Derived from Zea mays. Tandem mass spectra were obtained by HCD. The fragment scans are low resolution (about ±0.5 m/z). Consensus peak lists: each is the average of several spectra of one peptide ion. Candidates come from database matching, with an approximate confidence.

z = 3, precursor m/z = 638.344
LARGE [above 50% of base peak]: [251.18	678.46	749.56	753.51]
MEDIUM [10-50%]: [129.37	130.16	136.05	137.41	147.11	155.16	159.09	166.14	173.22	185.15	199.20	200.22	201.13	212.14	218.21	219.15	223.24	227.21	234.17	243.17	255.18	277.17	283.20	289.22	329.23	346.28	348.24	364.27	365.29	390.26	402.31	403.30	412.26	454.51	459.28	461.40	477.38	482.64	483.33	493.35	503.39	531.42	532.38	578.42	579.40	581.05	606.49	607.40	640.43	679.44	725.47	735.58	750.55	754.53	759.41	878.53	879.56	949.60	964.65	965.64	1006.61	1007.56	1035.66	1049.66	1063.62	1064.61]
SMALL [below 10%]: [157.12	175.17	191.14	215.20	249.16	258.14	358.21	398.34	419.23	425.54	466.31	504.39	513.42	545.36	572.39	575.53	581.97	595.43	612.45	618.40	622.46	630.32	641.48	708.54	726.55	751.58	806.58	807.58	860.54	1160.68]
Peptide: IHLLEFPGGAEAFELAAK
ID confidence: very strong
Modified residues: none
Calculated monoisotopic mass: 1912.0094 Da
Cleavages seen: 16 of 17
Order not shown by the fragments: I1-H2
Ions assigned:
  753.51 b6
  749.56 y7
  678.46 y6
  251.18 b2
  364.27 b3
  606.49 b5
  1063.62 y11
  878.53 y8
  402.31 y4
  581.05 y12++
  754.53 b6 isotope
  289.22 y3
  531.42 y5
  964.65 b9
  147.11 y1
  725.47 a6
  218.21 y2
  750.55 y7 isotope
  477.38 b4
  1064.61 y11 isotope
  1006.61 y10
  679.44 y6 isotope
  879.56 y8 isotope
  1035.66 b10
  454.51 b8++
  949.60 y9
  223.24 a2
  607.40 b5 isotope
  403.30 y4 isotope
  965.64 b9 isotope
  346.28 b3-H2O
  365.29 b3 isotope
  1007.56 y10 isotope
  578.42 a5
  860.54 y8-H2O
  618.40 b12++
  1160.68 y12